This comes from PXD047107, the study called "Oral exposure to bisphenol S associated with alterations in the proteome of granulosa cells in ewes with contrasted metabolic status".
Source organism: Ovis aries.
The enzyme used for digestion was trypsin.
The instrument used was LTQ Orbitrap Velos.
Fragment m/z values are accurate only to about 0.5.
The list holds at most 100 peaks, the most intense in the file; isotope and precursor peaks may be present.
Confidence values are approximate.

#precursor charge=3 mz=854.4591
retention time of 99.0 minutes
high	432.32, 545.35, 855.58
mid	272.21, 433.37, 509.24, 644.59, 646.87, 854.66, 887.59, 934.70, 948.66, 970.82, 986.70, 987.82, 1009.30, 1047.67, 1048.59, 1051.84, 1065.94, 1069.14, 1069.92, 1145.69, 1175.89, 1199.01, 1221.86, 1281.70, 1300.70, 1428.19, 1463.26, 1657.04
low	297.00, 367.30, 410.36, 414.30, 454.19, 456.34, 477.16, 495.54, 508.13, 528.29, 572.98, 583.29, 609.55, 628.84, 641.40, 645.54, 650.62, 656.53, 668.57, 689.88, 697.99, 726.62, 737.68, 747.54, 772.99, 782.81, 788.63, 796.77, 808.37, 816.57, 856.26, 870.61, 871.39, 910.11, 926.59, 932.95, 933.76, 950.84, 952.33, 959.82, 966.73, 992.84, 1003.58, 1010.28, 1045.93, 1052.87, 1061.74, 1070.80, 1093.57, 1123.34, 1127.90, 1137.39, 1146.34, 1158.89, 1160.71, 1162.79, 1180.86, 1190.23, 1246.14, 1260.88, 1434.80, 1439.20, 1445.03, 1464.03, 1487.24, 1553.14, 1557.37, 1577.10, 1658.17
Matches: {"QTVTTLVNLVETYLVQDVLC[Carbamidomethyl]PR": "very high"}
PTMs: carbamidomethylation on C20
Formula: C113H189N29O36S
Precursor error: -0.6 ppm
Share of listed intensity explained: 41%
Cleavages seen: 9 of 21
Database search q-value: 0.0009
Protein match: Uncharacterized protein (LOC114117619, A0AC11D390)
Residues: 278-299
Organism: Ovis aries
Order not fixed by the main ion series: Q1-L9, Y13-L14, Q16-V18, P21-R22
Peaks accounted for:
272.21	y2
432.32	y3
433.37	y3 iso1
545.35	y4
644.59	y5 or b6
650.62	b12^2
726.62	b7-NH3
796.77	y13^2
870.61	y7-NH3
887.59	y7
970.82	b9
986.70	y8
987.82	y8 iso1
1009.30	b18^2
1051.84	b10-H2O
1065.94	b19^2
1069.92	b10
1145.69	b20^2
1199.01	b11
1657.04	b15-H2O
1658.17	b15-H2O iso1